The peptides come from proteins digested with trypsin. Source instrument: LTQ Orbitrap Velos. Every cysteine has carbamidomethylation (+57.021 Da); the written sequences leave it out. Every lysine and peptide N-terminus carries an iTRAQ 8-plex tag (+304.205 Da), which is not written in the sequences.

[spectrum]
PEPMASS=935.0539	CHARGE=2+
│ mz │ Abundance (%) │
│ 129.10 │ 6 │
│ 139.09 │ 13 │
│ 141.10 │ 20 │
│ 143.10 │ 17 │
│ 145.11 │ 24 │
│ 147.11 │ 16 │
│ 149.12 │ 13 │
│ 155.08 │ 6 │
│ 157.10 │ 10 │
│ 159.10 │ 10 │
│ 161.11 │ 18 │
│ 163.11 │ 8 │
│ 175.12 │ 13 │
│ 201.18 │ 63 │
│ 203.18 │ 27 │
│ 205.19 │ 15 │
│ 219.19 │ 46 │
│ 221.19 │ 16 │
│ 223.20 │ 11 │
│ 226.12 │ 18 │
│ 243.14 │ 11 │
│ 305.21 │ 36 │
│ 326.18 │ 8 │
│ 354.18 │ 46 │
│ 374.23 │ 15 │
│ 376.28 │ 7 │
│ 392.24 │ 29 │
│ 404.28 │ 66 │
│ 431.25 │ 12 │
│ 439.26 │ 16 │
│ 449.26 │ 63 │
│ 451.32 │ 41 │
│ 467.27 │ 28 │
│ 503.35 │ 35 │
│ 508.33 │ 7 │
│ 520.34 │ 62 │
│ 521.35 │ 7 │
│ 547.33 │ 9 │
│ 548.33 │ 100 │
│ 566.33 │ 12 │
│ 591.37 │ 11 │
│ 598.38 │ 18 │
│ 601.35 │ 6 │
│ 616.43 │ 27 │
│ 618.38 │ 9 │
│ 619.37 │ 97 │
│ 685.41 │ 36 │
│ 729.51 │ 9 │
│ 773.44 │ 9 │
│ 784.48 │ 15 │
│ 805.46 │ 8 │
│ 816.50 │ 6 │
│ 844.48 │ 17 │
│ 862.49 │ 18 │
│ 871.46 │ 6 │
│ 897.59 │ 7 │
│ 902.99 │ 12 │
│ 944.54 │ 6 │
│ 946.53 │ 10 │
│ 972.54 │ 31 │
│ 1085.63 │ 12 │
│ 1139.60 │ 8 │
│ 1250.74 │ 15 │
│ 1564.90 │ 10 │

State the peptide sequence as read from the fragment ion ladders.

The uncharged mass of the precursor at m/z 935.0539 (2+) is 1868.093 Da.

y series, read from the C-terminus, beginning at water plus a proton (19.018):
y1 451.32: +432.30 = K(+304.21)
y2 598.38: +147.06 = F
y3 685.41: +87.03 = S
y4 784.48: +99.07 = V
y? 1250.74: +466.26 = a stretch of undetermined residues
Step from the final y ion to the whole peptide (MH+): 618.36 = possibly Q + W, after taking off the terminal +304.21

b ladder from the N-terminus, baseline proton = 1.007:
b1 392.24: +391.23 = S with the terminal +304.21
b2 449.26: +57.02 = G
b3 548.33: +99.07 = V
b4 619.37: +71.04 = A
b6 773.44: +154.07 = possibly G + P
b7 844.48: +71.04 = A
b8 972.54: +128.06 = Q
b9 1085.63: +113.09 = L/I

That gives SGVA[gap 154.07]AQLVSFK; these steps do not settle the rest. L is written for L/I.

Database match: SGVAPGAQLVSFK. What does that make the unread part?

154.07: PG, 154.074 by calculation
Whole peptide: calculated 1868.098 Da, measured 1868.093.

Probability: 0.99
Fragment ions:
mz,ion
129.10,int. GV-CO
155.08,int. PG
157.10,int. GV
226.12,int. APG
305.21,intact tag
354.18,int. PGAQ
392.24,b(1)
431.25,b(2)-H2O
449.26,b(2)
451.32,y(1)
520.34,a(3)
548.33,b(3)
591.37,a(4)
598.38,y(2)
601.35,b(4)-H2O
619.37,b(4)
685.41,y(3)
773.44,b(6)
784.48,y(4)
844.48,b(7)
944.54,a(8)
972.54,b(8)
1085.63,b(9)
1250.74,y(9)